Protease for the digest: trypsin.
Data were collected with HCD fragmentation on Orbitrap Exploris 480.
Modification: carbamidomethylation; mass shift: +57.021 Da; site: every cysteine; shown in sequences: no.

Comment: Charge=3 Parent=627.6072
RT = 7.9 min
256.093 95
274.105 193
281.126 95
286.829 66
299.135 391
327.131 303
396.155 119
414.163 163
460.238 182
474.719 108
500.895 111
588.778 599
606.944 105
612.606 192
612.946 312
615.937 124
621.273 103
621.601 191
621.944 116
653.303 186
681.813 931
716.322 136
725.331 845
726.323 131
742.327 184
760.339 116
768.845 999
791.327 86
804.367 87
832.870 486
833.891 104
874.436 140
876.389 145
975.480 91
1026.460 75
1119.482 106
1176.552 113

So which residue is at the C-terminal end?
Lysine, K.

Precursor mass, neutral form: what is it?
The m/z less the proton mass (1.00728), all multiplied by 3, is 1879.800 Da.

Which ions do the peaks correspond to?
y17(2+) at 768.845, y15(2+) at 681.813, y16(2+) at 725.331, y13(2+) at 588.778, y19(2+) at 832.870, b4-H2O at 327.131, b3 at 274.105, precursor-H2O(3+) at 621.601, y14(2+) at 653.303, y4 at 460.238, b5-H2O at 414.163, y20(2+) at 876.389, y9 at 874.436, y16-H2O(2+) at 716.322, y17-NH3(2+) at 760.339, precursor-NH3(3+) at 621.944, y13 at 1176.552, b3-H2O at 256.093, y10 at 975.480, y18(2+) at 804.367

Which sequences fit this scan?
ESGASSGEGGSTGGGKDSEPK
Certainty: very strong